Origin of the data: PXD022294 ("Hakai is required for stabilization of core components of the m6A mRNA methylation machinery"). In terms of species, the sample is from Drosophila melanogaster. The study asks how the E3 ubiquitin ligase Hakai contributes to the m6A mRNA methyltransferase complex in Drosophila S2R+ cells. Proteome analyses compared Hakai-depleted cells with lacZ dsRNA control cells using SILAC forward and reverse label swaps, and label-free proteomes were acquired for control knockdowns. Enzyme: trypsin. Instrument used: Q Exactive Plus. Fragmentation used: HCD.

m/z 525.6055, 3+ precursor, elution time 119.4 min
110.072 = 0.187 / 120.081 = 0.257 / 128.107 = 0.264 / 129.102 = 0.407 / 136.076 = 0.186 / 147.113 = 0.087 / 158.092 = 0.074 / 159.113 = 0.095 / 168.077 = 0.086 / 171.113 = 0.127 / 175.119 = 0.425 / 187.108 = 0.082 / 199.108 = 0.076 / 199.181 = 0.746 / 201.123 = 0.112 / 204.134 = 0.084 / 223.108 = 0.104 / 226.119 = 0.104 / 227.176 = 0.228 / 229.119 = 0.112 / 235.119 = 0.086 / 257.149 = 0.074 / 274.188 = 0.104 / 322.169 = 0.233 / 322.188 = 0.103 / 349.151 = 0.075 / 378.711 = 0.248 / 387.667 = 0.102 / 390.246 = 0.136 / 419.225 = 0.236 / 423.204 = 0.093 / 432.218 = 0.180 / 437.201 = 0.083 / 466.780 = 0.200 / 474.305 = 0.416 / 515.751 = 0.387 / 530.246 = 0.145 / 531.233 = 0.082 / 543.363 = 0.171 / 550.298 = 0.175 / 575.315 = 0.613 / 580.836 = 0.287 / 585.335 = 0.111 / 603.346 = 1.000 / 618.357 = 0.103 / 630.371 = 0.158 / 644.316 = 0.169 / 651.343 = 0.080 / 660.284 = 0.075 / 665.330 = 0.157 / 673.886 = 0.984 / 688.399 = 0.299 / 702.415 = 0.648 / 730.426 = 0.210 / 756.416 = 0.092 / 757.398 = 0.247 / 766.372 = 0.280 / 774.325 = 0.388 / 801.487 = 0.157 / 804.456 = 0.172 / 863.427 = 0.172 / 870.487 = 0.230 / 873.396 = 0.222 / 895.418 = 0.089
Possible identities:
  DKETGENVVESIVR (0.98)
Chemical formula: C65H111N19O26
Error: -0.1 ppm
Protein's organism: Drosophila melanogaster
Peaks accounted for: y_5 = 603.346 | y_6 = 702.415 | y_1 = 175.119 | y_4 = 474.305 | b_7 = 774.325 | b_8 = 873.396 | y_7 = 801.487 | y_5-H2O = 585.335 | y_2 = 274.188 | b_2-H2O = 226.119 | b_7²⁺ = 387.667 | b_8²⁺ = 437.201 | b_6 = 660.284 | y_1-NH3 = 158.092